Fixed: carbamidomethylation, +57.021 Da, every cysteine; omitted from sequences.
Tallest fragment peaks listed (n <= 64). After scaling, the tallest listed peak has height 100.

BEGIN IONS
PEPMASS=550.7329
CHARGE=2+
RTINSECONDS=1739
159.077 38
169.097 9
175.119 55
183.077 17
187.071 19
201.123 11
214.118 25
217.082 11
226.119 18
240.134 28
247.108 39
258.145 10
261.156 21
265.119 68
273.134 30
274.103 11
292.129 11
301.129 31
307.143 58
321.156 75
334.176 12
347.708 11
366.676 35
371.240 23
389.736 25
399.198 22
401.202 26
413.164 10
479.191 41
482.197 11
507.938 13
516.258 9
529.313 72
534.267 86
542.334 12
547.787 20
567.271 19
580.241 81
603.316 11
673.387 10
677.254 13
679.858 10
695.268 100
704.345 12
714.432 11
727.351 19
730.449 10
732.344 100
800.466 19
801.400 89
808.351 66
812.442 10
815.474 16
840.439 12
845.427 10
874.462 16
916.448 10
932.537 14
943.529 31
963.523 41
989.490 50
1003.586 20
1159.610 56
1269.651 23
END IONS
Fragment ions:
307.14	y2
479.19	y4
580.24	y5
695.27	y6
808.35	y7
677.25	y6-H2O
265.12	a2
274.10	int(DTG)
Peptide matches:
  EYLDTGDCK, probability 99%
Mods: only the fixed ones
Chemical formula: C45H69N11O19S
Backbone bonds with an ion: 5 of 8
Looks chimeric with: IHHTNEIAQSEGATGKPWVK/4 at m/z 551.54, with y4 529.31, y6 714.43, b6 732.34, y7 815.47, b7 845.43, y11 1159.61

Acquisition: Experimental condition: organism: Treponema phagedenis; material: cell pellet. Protease: trypsin. Instrument used: Q Exactive.